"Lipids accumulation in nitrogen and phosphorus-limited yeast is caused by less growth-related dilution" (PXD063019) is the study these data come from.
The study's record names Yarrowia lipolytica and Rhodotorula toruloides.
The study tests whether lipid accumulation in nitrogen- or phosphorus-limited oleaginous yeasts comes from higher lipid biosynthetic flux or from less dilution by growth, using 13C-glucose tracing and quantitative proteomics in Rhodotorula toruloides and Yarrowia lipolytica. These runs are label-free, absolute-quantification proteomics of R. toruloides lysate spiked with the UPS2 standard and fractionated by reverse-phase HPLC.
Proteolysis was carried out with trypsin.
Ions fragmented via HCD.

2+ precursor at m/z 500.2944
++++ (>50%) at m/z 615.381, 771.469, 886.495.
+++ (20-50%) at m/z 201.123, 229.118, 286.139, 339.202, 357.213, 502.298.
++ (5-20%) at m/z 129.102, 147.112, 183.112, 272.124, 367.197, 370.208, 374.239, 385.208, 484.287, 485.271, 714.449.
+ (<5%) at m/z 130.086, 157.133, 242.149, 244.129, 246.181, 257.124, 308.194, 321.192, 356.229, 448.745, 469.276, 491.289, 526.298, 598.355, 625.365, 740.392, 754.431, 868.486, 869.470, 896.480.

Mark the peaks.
[(147.112, "y(1)"), (246.181, "y(2)"), (374.239, "y(3)"), (502.298, "y(4)"), (615.381, "y(5)"), (308.194, "y(5)²⁺"), (714.449, "y(6)"), (771.469, "y(7)"), (886.495, "y(8)"), (229.118, "b(2)"), (286.139, "b(3)"), (385.208, "b(4)"), (129.102, "y(1)-H2O"), (130.086, "y(1)-NH3"), (356.229, "y(3)-H2O"), (357.213, "y(3)-NH3"), (484.287, "y(4)-H2O"), (485.271, "y(4)-NH3"), (598.355, "y(5)-NH3"), (868.486, "y(8)-H2O"), (869.470, "y(8)-NH3"), (367.197, "b(4)-H2O"), (201.123, "a(2)"), (491.289, "parent-H2O²⁺"), (242.149, "int. IQ"), (257.124, "int. QQ"), (272.124, "int. DGV"), (370.208, "int. IQQ"), (469.276, "int. VIQQ")]

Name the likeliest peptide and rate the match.
LDGVIQQVK
Certainty: very high, 99%

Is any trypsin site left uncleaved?
Zero missed sites.

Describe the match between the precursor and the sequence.
Theoretical m/z 500.2953; mass error -1.8 ppm.

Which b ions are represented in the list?
b2, b3 and b4.